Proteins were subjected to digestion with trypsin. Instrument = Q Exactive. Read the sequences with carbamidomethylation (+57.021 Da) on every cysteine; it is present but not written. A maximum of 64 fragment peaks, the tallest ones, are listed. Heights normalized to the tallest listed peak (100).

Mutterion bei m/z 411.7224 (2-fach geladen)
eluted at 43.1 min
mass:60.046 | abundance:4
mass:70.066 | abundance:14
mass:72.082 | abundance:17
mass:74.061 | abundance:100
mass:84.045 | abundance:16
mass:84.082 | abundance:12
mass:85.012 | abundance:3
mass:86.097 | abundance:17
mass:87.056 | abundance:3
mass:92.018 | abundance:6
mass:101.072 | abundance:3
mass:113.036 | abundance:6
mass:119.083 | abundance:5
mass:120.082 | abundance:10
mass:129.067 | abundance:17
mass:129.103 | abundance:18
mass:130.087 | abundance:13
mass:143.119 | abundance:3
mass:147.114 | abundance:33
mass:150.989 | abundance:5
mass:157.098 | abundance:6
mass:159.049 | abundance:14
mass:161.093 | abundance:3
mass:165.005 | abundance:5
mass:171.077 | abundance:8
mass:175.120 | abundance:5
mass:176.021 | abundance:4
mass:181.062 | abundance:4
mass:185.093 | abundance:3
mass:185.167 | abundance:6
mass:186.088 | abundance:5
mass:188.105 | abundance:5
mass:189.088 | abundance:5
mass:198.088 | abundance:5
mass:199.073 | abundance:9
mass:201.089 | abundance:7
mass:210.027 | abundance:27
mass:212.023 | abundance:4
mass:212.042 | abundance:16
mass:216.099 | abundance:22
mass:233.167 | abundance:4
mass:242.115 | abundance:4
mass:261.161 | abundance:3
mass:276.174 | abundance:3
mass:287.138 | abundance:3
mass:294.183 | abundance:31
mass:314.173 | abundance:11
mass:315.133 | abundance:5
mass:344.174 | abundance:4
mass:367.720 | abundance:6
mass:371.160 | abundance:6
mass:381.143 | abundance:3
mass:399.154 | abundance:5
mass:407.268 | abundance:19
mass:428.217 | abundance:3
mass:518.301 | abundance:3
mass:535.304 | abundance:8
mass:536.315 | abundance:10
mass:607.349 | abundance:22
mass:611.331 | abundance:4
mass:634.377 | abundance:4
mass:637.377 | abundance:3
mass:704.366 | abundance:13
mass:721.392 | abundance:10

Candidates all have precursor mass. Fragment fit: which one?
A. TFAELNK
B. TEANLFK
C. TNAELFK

C fits best. Ion types: b and y; matched: 2 for A, 5 for B and 8 for C.

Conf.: 99%
Annotated peaks: y1+ 147.114, y2+ 294.183, y3+ 407.268, y4+ 536.315, y5+ 607.349, y6+ 721.392, b2+ 216.099, b3+ 287.138, y1-H2O+ 129.103, y1-NH3+ 130.087, y2-H2O+ 276.174, y4-H2O+ 518.301, y6-NH3+ 704.366, b2-H2O+ 198.088, b2-NH3+ 199.073, b4-NH3+ 399.154, a1+ 74.061, a2+ 188.105, internal NA 186.088, internal AE 201.089, internal LF-CO 233.167, internal LF 261.161, internal AEL 314.173, internal NAE 315.133, internal NAEL 428.217, E-H2O immonium 84.045, K-NH3 immonium 84.082, L/I immonium 86.097, N immonium 87.056, F immonium 120.082